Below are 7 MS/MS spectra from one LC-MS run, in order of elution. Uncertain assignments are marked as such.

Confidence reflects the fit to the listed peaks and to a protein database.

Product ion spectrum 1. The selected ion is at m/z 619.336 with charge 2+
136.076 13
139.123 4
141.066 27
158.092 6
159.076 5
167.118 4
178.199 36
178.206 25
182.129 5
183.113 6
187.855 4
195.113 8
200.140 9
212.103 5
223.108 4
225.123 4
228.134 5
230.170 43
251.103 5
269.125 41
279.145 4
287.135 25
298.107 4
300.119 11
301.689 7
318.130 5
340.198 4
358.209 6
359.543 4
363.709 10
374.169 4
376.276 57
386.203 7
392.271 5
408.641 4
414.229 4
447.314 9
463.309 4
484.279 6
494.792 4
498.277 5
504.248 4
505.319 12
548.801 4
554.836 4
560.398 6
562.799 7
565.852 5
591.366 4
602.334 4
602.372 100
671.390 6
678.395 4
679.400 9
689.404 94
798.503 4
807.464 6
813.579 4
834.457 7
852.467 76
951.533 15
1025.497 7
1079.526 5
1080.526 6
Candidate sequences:
  GTQVYSPEK(+229.16): high
Fragment annotation:
m/z 136.08: imm. Y
m/z 141.07: b2-H2O
m/z 159.08: b2
m/z 200.14: internal-QV-CO
m/z 223.11: internal-YS-CO
m/z 228.13: internal-QV
m/z 230.17: cleaved tag
m/z 251.10: internal-YS
m/z 269.13: b3-H2O
m/z 287.14: b3
m/z 358.21: a4
m/z 376.28: y1
m/z 386.20: b4
m/z 505.32: y2
m/z 602.37: y3
m/z 671.39: y4-H2O
m/z 689.40: y4
m/z 834.46: y5-H2O
m/z 852.47: y5
m/z 951.53: y6

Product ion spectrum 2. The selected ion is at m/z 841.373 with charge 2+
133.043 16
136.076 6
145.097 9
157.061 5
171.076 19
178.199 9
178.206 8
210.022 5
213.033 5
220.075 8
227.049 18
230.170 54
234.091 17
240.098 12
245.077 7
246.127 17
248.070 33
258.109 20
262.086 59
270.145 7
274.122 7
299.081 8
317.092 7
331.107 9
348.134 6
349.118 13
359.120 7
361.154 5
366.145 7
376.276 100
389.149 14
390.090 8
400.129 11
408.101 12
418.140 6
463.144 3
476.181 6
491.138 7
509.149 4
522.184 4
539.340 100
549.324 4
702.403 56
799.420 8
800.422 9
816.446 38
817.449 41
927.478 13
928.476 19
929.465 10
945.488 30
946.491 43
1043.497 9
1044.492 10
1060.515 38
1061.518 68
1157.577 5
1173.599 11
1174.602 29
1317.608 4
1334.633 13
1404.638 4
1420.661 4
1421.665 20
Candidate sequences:
  TC(+57.02)SC(+57.02)LDENYYK(+229.16): high
Fragment annotation:
m/z 133.04: imm. C(cam)
m/z 136.08: imm. Y
m/z 220.08: internal-C(+57.02)S-CO
m/z 230.17: cleaved tag
m/z 234.09: a2
m/z 245.08: internal-DE
m/z 246.13: internal-C(+57.02)L-CO
m/z 248.07: internal-C(+57.02)S
m/z 262.09: b2
m/z 274.12: internal-C(+57.02)L
m/z 331.11: b3-H2O
m/z 349.12: b3
m/z 359.12: internal-DEN
m/z 361.15: internal-SC(+57.02)L
m/z 376.28: y1
m/z 389.15: internal-C(+57.02)LD
m/z 390.09: internal-C(+57.02)SC(+57.02)-H2O
m/z 408.10: internal-C(+57.02)SC(+57.02)
m/z 476.18: internal-SC(+57.02)LD
m/z 491.14: b4-H2O
m/z 509.15: b4
m/z 522.18: internal-DENY
m/z 539.34: y2
m/z 702.40: y3
m/z 799.42: y4-NH3
m/z 816.45: y4
m/z 927.48: y5-H2O
m/z 945.49: y5
m/z 1043.50: y6-NH3
m/z 1044.49: y6-NH3 13C
m/z 1060.52: y6
m/z 1173.60: y7
m/z 1420.66: y9

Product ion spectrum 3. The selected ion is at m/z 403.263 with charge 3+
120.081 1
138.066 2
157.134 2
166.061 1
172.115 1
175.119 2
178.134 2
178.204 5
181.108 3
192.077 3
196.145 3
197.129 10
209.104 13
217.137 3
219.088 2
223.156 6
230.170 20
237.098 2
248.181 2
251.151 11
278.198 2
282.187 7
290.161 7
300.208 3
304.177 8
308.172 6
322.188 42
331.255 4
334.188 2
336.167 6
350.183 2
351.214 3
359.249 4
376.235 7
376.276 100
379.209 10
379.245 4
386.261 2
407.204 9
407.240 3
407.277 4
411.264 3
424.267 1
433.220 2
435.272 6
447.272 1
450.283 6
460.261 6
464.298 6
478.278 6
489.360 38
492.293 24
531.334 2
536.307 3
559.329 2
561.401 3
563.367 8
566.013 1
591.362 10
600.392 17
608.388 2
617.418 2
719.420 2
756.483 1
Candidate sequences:
  LAHLGVQIK(+229.16): high
Fragment annotation:
m/z 157.13: a2
m/z 181.11: internal-AH-CO
m/z 209.10: internal-AH
m/z 223.16: internal-HL-CO
m/z 230.17: cleaved tag
m/z 251.15: internal-HL
m/z 304.18: b3-H2O
m/z 308.17: internal-HLG
m/z 322.19: b3
m/z 359.25: y1-NH3
m/z 376.28: y1
m/z 379.21: internal-AHLG
m/z 407.24: internal-HLGV
m/z 407.28: a4
m/z 435.27: b4
m/z 464.30: a5
m/z 489.36: y2
m/z 492.29: b5
m/z 563.37: a6
m/z 591.36: b6
m/z 600.39: y3-NH3
m/z 617.42: y3
m/z 719.42: b7
m/z 756.48: y5-NH3

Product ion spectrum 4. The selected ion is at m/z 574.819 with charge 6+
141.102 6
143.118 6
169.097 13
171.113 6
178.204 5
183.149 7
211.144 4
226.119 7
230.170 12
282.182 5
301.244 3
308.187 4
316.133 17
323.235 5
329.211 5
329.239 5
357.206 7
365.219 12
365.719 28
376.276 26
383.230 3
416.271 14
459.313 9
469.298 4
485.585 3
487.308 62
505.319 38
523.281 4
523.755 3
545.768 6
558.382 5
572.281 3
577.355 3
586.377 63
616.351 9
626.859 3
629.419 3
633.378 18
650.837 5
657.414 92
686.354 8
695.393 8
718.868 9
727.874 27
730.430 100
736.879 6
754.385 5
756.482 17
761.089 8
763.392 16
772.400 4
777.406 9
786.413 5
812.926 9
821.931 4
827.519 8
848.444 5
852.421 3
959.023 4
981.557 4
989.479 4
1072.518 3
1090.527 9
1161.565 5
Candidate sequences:
  (+229.16)-VSAVAVAPTSVHSSVGHTPIATVPAM(+15.99)PQEK(+229.16) selected as M+1: medium
  (+229.16)-VSAVAVAPTSVHSSVGHTPIATVP(+15.99)AMPQEK(+229.16) selected as M+1: very low
Localization is not certain.
Fragment annotation (top candidate):
m/z 141.10: internal-AP-CO
m/z 143.12: internal-AV-CO
m/z 169.10: internal-AP
m/z 171.11: internal-AV
m/z 183.15: internal-PI-CO
m/z 211.14: internal-PI
m/z 226.12: internal-PQ
m/z 230.17: cleaved tag
m/z 282.18: internal-PIA
m/z 301.24: a1
m/z 308.19: y3-H2O++
m/z 316.13: internal-PAM(+15.99)
m/z 329.24: b1
m/z 357.21: y4-NH3++
m/z 365.72: y4++
m/z 376.28: y1
m/z 383.23: internal-TPIA
m/z 416.27: b2
m/z 459.31: a3
m/z 469.30: b3-H2O
m/z 487.31: b3
m/z 505.32: y2
m/z 523.28: y7++
m/z 558.38: a4
m/z 586.38: b4
m/z 616.35: y3-NH3
m/z 629.42: a5
m/z 633.38: y3
m/z 657.41: b5
m/z 730.43: y4
m/z 756.48: b6
m/z 827.52: b7
m/z 959.02: b18++
m/z 981.56: y7-CH4SO

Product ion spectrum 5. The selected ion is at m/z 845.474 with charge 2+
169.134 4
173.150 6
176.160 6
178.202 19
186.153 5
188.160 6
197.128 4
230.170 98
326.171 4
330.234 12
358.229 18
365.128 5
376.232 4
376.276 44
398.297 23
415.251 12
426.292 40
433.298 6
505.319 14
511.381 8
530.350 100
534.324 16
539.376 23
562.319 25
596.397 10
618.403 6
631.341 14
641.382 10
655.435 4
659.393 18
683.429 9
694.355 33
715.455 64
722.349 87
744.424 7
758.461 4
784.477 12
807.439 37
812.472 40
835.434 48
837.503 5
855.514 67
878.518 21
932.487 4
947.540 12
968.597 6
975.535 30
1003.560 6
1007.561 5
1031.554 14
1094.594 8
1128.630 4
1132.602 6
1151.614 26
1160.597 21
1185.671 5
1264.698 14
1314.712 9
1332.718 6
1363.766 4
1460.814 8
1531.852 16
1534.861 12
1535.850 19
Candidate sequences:
  (+229.16)-QGFC(+57.02)IPVEPGK(+229.16): high
Fragment annotation:
m/z 169.13: internal-PV-CO
m/z 197.13: internal-PV
m/z 230.17: cleaved tag
m/z 326.17: internal-PVE
m/z 330.23: a1
m/z 358.23: b1
m/z 365.13: internal-GFC(+57.02)
m/z 376.28: y1
m/z 415.25: b2
m/z 433.30: y2
m/z 530.35: y3
m/z 534.32: a3
m/z 562.32: b3
m/z 641.38: y4-H2O
m/z 659.39: y4
m/z 694.36: a4
m/z 722.35: b4
m/z 758.46: y5
m/z 807.44: a5
m/z 835.43: b5
m/z 837.50: y6-H2O
m/z 855.51: y6
m/z 932.49: b6
m/z 968.60: y7
m/z 1003.56: a7
m/z 1031.55: b7
m/z 1128.63: y8
m/z 1132.60: a8
m/z 1160.60: b8
m/z 1314.71: y10-H2O
m/z 1332.72: y10

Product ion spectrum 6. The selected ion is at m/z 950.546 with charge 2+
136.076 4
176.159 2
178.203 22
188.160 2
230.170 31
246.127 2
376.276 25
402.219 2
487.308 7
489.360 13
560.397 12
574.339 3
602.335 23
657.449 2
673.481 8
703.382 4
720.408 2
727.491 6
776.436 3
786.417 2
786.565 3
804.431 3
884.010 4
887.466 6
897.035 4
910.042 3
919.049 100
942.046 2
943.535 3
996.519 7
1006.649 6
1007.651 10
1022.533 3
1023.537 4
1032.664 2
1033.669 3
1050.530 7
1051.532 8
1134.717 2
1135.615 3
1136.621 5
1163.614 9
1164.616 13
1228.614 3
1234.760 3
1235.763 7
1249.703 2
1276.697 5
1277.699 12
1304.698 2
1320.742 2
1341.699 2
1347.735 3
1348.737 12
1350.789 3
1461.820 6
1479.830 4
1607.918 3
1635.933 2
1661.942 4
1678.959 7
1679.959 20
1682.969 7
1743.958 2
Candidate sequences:
  K(+229.16)EDTTM(+15.99)YLLALK(+229.16): medium
  (+229.16)-KEDTTM(+15.99)YLLALK(+229.16): very low
Localization is not certain.
Fragment annotation (top candidate):
m/z 136.08: imm. Y
m/z 230.17: cleaved tag
m/z 376.28: y1
m/z 487.31: b2
m/z 489.36: y2
m/z 560.40: y3
m/z 574.34: a3
m/z 602.34: b3
m/z 673.48: y4
m/z 703.38: b4
m/z 776.44: a5
m/z 786.42: b5-H2O
m/z 786.57: y5
m/z 804.43: b5
m/z 887.47: b6-CH4SO
m/z 1032.66: y7-CH4SO
m/z 1050.53: b7-CH4SO
m/z 1051.53: b7-CH4SO 13C
m/z 1163.61: b8-CH4SO
m/z 1234.76: y9-CH4SO
m/z 1276.70: b9-CH4SO
m/z 1347.74: b10-CH4SO

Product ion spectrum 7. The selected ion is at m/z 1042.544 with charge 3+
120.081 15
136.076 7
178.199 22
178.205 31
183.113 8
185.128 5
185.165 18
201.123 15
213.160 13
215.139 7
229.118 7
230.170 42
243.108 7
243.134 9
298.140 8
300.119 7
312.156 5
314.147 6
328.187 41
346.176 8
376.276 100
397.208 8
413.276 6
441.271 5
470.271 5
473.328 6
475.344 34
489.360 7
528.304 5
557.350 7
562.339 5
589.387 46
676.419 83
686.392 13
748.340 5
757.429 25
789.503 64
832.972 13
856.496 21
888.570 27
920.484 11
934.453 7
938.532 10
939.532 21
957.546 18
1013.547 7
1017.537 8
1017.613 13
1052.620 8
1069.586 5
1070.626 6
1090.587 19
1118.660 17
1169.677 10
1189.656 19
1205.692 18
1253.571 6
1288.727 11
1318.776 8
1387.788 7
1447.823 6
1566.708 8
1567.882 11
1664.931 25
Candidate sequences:
  LVDISYGGENGFNQAIELSTEVLSNVK(+229.16): high
Fragment annotation:
m/z 120.08: imm. F
m/z 136.08: imm. Y
m/z 183.11: internal-IS-H2O
m/z 185.13: internal-AI
m/z 185.17: a2
m/z 201.12: internal-IS
m/z 213.16: b2
m/z 215.14: internal-IE-CO
m/z 229.12: internal-DI
m/z 230.17: cleaved tag
m/z 243.11: internal-NQ
m/z 243.13: internal-IE
m/z 314.15: internal-NQA
m/z 328.19: b3
m/z 376.28: y1
m/z 413.28: a4
m/z 441.27: b4
m/z 475.34: y2
m/z 528.30: b5
m/z 589.39: y3
m/z 676.42: y4
m/z 789.50: y5
m/z 888.57: y6
m/z 934.45: b9
m/z 1017.61: y7
m/z 1118.66: y8
m/z 1205.69: y9
m/z 1318.78: y10
m/z 1447.82: y11

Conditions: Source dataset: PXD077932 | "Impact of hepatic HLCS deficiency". Organism(s): Mus musculus. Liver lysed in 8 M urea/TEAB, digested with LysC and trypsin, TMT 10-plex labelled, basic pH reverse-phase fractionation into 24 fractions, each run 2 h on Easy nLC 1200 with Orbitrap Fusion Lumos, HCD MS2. Digest: trypsin. Instrument: Orbitrap Fusion Lumos; fragmentation: HCD.